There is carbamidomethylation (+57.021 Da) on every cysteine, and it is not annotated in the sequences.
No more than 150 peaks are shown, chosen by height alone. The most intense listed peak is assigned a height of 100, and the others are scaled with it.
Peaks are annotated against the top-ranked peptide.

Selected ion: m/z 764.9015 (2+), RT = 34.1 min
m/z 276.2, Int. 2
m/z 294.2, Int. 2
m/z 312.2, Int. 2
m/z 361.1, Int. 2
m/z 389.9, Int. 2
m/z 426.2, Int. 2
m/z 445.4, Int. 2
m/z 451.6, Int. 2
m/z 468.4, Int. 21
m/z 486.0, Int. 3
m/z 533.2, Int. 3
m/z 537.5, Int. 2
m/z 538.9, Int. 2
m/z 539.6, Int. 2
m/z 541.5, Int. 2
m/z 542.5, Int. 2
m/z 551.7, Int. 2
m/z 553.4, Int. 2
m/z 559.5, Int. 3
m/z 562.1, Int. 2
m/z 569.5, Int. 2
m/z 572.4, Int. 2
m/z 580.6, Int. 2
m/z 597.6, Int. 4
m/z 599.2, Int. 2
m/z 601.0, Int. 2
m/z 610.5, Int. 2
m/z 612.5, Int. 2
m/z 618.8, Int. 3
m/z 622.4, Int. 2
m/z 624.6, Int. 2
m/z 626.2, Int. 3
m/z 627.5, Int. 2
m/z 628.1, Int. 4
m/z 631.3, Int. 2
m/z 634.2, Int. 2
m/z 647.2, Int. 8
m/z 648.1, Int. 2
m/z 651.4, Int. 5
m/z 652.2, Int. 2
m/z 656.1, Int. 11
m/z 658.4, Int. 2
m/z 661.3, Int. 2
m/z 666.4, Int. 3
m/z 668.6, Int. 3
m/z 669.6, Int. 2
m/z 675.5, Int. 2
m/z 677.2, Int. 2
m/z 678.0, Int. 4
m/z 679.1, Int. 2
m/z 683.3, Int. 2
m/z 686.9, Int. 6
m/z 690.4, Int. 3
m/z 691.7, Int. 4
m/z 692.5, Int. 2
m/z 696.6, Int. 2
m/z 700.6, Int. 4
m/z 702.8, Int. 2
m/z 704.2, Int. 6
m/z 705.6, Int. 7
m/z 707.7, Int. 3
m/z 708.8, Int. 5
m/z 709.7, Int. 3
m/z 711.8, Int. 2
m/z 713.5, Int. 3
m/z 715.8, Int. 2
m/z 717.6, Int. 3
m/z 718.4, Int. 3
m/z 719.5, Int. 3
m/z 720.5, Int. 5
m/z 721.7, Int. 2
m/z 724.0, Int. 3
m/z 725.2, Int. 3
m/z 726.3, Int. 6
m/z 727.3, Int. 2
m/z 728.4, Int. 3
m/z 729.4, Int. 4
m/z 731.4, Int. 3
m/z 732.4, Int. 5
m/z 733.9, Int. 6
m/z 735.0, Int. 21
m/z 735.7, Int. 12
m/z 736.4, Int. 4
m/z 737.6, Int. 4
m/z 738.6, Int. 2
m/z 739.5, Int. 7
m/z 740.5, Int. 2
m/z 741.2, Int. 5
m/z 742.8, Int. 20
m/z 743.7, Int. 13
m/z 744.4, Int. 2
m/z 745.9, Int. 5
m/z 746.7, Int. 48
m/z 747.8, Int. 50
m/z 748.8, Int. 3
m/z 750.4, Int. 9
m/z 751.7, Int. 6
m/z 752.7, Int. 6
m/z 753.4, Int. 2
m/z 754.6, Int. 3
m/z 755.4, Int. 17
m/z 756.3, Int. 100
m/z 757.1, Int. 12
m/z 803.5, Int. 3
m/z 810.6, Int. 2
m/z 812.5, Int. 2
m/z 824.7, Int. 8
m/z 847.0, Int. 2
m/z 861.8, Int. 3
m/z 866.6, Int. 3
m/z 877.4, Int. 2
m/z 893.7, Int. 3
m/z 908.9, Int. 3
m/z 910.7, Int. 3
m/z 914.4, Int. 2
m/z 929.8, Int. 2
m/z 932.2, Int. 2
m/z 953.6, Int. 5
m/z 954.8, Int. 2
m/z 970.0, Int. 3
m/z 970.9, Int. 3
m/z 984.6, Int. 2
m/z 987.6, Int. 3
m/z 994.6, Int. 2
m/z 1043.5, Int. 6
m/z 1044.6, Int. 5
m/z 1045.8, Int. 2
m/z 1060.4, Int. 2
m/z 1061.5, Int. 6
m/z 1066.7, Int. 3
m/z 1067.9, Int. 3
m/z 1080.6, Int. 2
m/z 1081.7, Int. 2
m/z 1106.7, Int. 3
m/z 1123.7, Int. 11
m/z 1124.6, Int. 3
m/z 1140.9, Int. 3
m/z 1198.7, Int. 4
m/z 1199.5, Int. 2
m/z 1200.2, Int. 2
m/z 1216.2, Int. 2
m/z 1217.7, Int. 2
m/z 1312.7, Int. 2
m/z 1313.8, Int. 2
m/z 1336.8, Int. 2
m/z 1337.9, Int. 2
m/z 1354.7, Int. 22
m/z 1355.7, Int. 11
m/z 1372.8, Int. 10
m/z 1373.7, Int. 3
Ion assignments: 468.4 is y3 +HRR, 656.1 is y12^2, 559.5 is b6, 1061.5 is b11, 1198.7 is b12 +H, 1354.7 is b13 +R, 1123.7 is y10-NH3, 1043.5 is b11-H2O, 756.3 is p-H2O^2, 1124.6 is y10-NH3 13C, 1355.7 is b13 13C
ID: FAGIGLSNTAEHRR [secure, 99%]
Mods: none
Calculated mass: 1527.7906 Da
Precursor error: -1.4 ppm
Bond coverage: 5 of 13
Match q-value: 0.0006
Organism: Trypanosoma brucei

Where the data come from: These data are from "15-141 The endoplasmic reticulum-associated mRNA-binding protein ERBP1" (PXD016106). The analysed material came from Trypanosoma brucei. Recorded for this sample: material: bloodstream-form cells, affinity-purified protein complexes; extract: tandem affinity purification eluate. Protease for the digest: trypsin. Mass spectrometer: LTQ Orbitrap. Fragmentation method: CID. Fragments were measured at unit resolution, so match them within 0.5 m/z.